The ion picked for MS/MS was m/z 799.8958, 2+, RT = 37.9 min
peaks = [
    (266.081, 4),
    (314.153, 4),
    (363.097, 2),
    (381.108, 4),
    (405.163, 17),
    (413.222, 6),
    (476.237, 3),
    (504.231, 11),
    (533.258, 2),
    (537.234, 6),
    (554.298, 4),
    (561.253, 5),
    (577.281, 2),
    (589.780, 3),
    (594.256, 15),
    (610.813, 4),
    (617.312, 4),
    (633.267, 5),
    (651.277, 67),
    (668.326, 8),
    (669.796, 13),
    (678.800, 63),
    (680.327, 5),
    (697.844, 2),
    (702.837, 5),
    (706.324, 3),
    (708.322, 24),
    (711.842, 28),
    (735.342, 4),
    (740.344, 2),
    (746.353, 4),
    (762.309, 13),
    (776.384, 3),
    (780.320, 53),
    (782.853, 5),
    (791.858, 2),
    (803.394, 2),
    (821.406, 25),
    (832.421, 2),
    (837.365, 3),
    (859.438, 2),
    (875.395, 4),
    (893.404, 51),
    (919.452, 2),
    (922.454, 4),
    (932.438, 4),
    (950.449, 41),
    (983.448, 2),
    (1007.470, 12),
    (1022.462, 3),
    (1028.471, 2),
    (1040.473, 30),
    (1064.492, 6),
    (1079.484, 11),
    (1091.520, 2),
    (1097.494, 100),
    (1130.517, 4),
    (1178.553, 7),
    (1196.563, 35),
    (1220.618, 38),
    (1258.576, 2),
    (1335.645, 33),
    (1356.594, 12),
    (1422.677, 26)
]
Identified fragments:
ion	m/z
y4	554.298
y8	983.448
y9 +F	1130.517
y10 +Q	1258.576
b7	859.438
b9-NH3	1028.471
Best hit: LNIQFNEGEPYFK
Estimated confidence: very likely
Alternatives: none
Modifications: none
Elemental formula: C75H107N17O22
Matched intensity: 2%
Backbone bonds with an ion: 5 of 12
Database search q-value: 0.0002
Observed mass: 1597.777 Da
Stretches of unproven order: L1-I3, N6-E7, G8-E9, P10-K13

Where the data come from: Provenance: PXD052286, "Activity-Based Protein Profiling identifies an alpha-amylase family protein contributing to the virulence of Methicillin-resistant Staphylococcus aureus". The biological material was derived from Staphylococcus aureus. The sample: strain: USA300 JE2; material: cells; medium: tryptic soy agar with 100 mM MgCl2; time: 24 h growth; extract: streptavidin enrichment of probe-labelled proteins. Protein cleavage by trypsin. The instrument in this experiment was LTQ Orbitrap; ions were fragmented by CID.